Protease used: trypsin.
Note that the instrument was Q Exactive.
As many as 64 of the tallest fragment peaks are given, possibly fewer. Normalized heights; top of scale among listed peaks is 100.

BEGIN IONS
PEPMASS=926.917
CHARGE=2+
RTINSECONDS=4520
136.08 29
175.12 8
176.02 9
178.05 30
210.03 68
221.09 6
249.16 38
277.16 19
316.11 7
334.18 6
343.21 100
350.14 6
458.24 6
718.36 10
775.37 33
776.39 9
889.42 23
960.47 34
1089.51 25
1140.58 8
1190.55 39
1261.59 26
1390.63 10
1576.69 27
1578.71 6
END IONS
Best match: LYGEEATEANGPYDPAR, 99%
Molecular formula: C80H117N21O30
Monoisotopic mass: 1851.8275 Da
Matched intensity: 78%
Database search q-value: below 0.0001
Neutral mass: 1851.819 Da
Residues whose order the peaks leave open: L1-Y2, P12-Y13, P15-A16
Marked peaks: 175.12 y1; 343.21 y3; 458.24 y4; 718.36 y6; 775.37 y7; 889.42 y8; 960.47 y9; 1089.51 y10; 1190.55 y11; 1261.59 y12; 1390.63 y13; 1576.69 y15; 277.16 b2; 334.18 b3; 249.16 a2; 221.09 internal-YG; 316.11 internal-GEE; 350.14 internal-YGE; 136.08 immonium Y